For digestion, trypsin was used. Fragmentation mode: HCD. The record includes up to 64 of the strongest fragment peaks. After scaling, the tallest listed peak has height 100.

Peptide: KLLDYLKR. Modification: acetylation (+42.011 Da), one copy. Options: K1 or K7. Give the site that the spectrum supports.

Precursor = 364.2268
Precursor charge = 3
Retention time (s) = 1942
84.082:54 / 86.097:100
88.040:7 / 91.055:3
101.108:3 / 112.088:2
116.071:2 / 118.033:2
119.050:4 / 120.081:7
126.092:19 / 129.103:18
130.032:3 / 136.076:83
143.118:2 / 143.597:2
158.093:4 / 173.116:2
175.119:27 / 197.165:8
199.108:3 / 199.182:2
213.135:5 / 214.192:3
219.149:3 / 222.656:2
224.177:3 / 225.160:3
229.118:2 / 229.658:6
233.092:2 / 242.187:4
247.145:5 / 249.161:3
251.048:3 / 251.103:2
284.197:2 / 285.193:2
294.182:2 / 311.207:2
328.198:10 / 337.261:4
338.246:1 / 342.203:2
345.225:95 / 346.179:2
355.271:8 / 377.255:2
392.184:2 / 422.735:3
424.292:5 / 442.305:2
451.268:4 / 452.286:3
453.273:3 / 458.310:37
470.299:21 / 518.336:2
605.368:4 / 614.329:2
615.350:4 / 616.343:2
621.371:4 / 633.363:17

Site assignment: K7 (KLLDYLK[Acetyl]R). The modification must be on K7, not on K1, to fit y2 at 345.225, y3 at 458.310 and b4 at 470.299.

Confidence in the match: 90%
Ion assignments: 175.119 is y1 +R | 345.225 is y2 +K[Acetyl] | 173.116 is y2^2 | 458.310 is y3 +L | 229.658 is y3^2 | 621.371 is y4 +Y | 242.187 is b2 +KL | 355.271 is b3 +L | 470.299 is b4 +D | 633.363 is b5 +Y | 158.093 is y1-NH3 | 328.198 is y2-NH3 | 224.177 is b2-H2O | 225.160 is b2-NH3 | 337.261 is b3-H2O | 338.246 is b3-NH3 | 452.286 is b4-H2O | 453.273 is b4-NH3 | 615.350 is b5-H2O | 101.108 is a1 | 214.192 is a2 | 442.305 is a4 | 605.368 is a5 | 229.118 is int(LD) | 284.197 is int(LK[Acetyl]) | 342.203 is int(LLD) | 392.184 is int(LDY) | 84.082 is imm(K-NH3) | 86.097 is imm(L/I) | 88.040 is imm(D) | 112.088 is imm(R-NH3) | 126.092 is imm(K(ac)-NH3) | 136.076 is imm(Y) | 143.118 is imm(K(ac))